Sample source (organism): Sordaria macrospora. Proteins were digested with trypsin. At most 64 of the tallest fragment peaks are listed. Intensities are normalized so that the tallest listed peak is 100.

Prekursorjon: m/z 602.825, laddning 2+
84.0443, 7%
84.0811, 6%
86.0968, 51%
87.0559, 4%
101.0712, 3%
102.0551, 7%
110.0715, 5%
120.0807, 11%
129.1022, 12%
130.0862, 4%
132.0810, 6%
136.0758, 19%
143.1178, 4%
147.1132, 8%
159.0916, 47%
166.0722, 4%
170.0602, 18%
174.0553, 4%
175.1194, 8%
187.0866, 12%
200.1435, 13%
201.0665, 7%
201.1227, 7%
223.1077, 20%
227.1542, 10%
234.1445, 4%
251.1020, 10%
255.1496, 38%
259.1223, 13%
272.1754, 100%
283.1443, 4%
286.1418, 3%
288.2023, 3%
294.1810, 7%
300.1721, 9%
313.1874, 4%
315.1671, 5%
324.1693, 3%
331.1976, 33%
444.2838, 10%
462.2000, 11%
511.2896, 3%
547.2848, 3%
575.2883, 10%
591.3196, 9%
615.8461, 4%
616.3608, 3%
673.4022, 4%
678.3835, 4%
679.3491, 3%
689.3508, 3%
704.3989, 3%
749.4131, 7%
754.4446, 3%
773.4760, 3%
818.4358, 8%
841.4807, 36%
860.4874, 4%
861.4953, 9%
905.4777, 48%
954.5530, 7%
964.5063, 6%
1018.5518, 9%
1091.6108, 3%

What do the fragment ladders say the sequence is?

The precursor is at m/z 602.825, its charge is 2+, and its neutral mass is 1203.635 Da.

The y series is read from the C-terminus and starts from water plus a proton (19.018):
y1 147.1132: +128.0954 = K
y2 234.1445: +87.0313 = S
y3 331.1976: +97.0531 = P
y4 444.2838: +113.0862 = L/I
y5 591.3196: +147.0358 = M(+15.99)
y6 704.3989: +113.0793 = L/I
y7 818.4358: +114.0369 = N
y8 905.4777: +87.0419 = S
y9 1018.5518: +113.0741 = L/I
Mass difference, last y ion to MH+: 186.09 = W

Spectrum assigned to WISNLM(ox)LPSK (calc. 1203.632 Da). The ladders do not distinguish L from I.

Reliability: near certain, 99%
Explained peaks:
84.0811 → imm K-17
86.0968 → imm L/I
87.0559 → imm N
129.1022 → y_1-18
130.0862 → y_1-17
147.1132 → y_1
159.0916 → imm W
201.1227 → internal IS
234.1445 → y_2
272.1754 → a_2
300.1721 → b_2
313.1874 → y_3-18
315.1671 → internal ISN
331.1976 → y_3
444.2838 → y_4
462.2000 → internal SNLM(ox)
591.3196 → y_5
704.3989 → y_6
754.4446 → y_7-64
818.4358 → y_7
841.4807 → y_8-64
905.4777 → y_8
1018.5518 → y_9